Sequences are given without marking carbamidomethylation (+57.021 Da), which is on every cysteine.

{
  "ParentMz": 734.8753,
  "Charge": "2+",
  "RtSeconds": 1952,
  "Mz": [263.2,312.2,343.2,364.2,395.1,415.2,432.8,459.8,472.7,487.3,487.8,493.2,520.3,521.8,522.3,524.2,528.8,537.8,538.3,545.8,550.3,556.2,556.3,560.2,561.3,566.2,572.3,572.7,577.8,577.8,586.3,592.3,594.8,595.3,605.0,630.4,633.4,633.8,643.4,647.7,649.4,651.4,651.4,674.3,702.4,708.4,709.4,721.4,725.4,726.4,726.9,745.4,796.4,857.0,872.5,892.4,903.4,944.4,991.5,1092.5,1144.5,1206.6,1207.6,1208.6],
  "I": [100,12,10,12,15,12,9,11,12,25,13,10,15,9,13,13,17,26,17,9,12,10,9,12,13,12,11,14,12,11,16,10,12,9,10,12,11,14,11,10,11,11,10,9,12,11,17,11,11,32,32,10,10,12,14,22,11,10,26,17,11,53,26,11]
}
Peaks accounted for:
- y2, 263.2
- y12, 1144.5
- b7, 550.3
- b8, 651.4
- b9, 708.4
- b11, 892.4
- b12, 991.5
- b13, 1092.5
- b14, 1206.6
- y5-NH3, 560.2
- b5-H2O, 364.2
- b8-H2O, 633.4
- a7, 522.3
- b14 isotope, 1207.6
Proposed sequence: LPGGGPATGPSVTNPF, 0.99
Modified residues: none; Bonds covered: 8 of 15; From protein: Epsin-1 (EPN1, Q9Y6I3); Position in protein: 505-520; Order not fixed by the main ion series: L1-G4, G5-A7, P10-S11, P15-F16

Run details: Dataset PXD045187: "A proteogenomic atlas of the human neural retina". Sample: Homo sapiens. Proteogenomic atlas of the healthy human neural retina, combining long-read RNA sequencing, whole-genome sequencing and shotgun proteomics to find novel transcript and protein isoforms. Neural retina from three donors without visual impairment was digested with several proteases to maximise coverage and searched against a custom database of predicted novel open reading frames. Recorded for this sample: material: neural retina; clinical group: healthy (no visual impairment). The enzyme used for digestion was chymotrypsin. MS used: timsTOF Pro 2. Fragment m/z values are accurate only to about 0.5.